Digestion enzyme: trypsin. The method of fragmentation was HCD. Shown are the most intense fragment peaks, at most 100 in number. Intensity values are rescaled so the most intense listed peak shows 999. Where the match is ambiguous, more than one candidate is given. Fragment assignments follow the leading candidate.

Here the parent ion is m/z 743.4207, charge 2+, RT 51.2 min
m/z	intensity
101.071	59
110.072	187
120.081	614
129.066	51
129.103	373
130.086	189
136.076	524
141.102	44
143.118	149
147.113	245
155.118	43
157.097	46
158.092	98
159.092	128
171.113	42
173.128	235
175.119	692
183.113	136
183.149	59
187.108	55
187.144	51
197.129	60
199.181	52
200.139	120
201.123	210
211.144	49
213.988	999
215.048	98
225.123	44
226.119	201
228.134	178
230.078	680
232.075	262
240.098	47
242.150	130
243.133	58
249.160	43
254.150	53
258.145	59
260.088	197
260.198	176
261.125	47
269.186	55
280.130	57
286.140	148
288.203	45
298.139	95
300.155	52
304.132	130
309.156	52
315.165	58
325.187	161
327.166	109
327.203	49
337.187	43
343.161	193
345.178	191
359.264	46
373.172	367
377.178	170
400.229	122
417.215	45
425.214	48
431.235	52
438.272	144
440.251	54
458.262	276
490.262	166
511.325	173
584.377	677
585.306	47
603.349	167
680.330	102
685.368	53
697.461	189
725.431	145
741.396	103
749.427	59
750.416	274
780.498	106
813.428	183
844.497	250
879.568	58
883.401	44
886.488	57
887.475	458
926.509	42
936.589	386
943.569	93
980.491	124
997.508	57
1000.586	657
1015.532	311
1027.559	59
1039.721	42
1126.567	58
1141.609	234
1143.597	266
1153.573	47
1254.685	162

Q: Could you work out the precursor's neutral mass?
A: Evaluating 2 × (m/z − 1.00728) gives 1484.827 Da.

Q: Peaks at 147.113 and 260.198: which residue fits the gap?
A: Measured gap 113.085 versus residue mass 113.084: a match to leucine or isoleucine (L/I).

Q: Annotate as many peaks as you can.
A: 147.113 -> y1 +K, 260.198 -> y2 +L, 359.264 -> y3 +V, 584.377 -> y5 +PQ, 697.461 -> y6 +L, 844.497 -> y7 +M(+15.99), 943.569 -> y8 +V, 1000.586 -> y9 +G, 201.123 -> b2 +LS, 373.172 -> b4 +DG, 129.103 -> y1-H2O, 130.086 -> y1-NH3, 780.498 -> y7-CH4SO, 879.568 -> y8-CH4SO, 936.589 -> y9-CH4SO, 183.113 -> b2-H2O, 298.139 -> b3-H2O, 173.128 -> a2, 345.178 -> a4, 228.134 -> int(GIG), 260.088 -> int(SDG), 286.140 -> int(DGI), 304.132 -> int(GVM(+15.99)), 325.187 -> int(PQV), 327.203 -> int(GIGV), 343.161 -> int(DGIG), 417.215 -> int(IGVM(+15.99)), 438.272 -> int(LPQV), 101.071 -> imm. Q

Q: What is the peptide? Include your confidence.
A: LSDGIGVM(+15.99)LPQVLK
Certainty: very high

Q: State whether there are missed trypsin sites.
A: No, none.

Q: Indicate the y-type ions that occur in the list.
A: y1, y2, y3, y5, y6, y7, y8 and y9.

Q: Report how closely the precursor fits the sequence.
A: Calculation gives m/z 743.4209, hence an error of -0.3 ppm.

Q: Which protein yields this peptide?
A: DNA mismatch repair protein Msh6 (MSH6, P52701, Homo sapiens), residues 647 to 660.